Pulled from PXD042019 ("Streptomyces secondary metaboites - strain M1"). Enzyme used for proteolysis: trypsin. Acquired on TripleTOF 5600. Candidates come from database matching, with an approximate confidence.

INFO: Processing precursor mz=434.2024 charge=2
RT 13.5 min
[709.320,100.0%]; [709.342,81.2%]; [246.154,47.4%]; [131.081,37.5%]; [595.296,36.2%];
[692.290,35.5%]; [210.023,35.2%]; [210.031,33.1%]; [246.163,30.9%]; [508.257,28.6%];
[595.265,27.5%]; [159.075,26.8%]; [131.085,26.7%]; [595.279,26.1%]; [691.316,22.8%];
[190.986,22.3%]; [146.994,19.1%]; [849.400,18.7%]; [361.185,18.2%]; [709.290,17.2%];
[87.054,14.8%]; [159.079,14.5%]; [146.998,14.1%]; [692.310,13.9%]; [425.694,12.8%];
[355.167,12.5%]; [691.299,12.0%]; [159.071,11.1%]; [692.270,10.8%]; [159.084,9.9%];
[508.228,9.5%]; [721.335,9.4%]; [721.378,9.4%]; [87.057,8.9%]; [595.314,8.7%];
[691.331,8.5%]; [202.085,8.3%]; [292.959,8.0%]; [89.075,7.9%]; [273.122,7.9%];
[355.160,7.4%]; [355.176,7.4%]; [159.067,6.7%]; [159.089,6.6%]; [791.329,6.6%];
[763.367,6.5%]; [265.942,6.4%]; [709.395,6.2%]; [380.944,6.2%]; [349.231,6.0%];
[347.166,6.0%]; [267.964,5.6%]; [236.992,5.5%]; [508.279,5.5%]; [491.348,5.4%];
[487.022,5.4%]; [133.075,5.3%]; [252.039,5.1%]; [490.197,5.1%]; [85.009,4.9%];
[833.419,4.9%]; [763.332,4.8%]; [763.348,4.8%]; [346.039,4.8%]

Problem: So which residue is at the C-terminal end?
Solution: Residue: arginine (R).

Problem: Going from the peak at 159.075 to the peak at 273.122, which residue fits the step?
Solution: A residue mass of 114.043, that of asparagine (N), matches the observed gap of 114.047.

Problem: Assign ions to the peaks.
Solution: 246.154 (y2 +AR), 361.185 (y3 +D), 508.257 (y4 +F), 595.279 (y5 +S), 709.320 (y6 +N), 355.167 (y6^2+), 159.075 (b2 +SA), 273.122 (b3 +N), 691.316 (y6-H2O), 692.290 (y6-NH3), 763.332 (y7-NH3), 490.197 (b5-NH3), 131.081 (a2), 425.694 (precursor-NH3^2+), 87.054 (immonium N)

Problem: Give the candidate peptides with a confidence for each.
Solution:
- SANSFDAR | high

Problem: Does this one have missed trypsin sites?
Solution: The peptide contains none.